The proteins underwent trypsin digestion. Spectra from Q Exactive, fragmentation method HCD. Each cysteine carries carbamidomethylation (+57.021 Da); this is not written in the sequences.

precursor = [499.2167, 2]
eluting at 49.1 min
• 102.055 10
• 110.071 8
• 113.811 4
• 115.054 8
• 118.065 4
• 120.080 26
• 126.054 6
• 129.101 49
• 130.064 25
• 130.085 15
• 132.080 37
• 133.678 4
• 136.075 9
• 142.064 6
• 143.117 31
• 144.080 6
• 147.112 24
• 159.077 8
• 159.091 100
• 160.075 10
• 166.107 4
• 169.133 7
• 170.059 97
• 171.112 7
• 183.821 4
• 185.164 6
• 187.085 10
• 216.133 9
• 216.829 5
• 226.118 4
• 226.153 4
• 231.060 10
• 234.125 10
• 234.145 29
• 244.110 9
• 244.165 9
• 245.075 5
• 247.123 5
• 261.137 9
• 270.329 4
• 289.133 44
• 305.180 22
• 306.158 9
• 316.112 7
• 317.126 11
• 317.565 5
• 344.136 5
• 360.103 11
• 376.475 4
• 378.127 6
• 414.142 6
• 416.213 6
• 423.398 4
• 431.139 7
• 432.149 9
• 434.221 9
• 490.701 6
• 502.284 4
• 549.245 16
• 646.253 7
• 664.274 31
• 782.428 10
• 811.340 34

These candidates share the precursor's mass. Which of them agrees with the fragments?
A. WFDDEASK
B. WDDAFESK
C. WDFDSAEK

Answer: A, WFDDEASK. Matched ions (b and y): 7 for A, 3 for B and 4 for C.

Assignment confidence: 0.99
Fragment ions:
102.055  Imm-E
120.080  Imm-F
129.101  y(1)-H2O
130.085  y(1)-NH3
147.112  y(1)
159.091  Imm-W
216.133  y(2)-H2O
234.145  y(2)
305.180  y(3)
306.158  a(2)
316.112  int DEA
360.103  int DDE
378.127  int FDD
416.213  y(4)-H2O
431.139  int DDEA
434.221  y(4)
490.701  precursor-NH3++
549.245  y(5)
664.274  y(6)
811.340  y(7)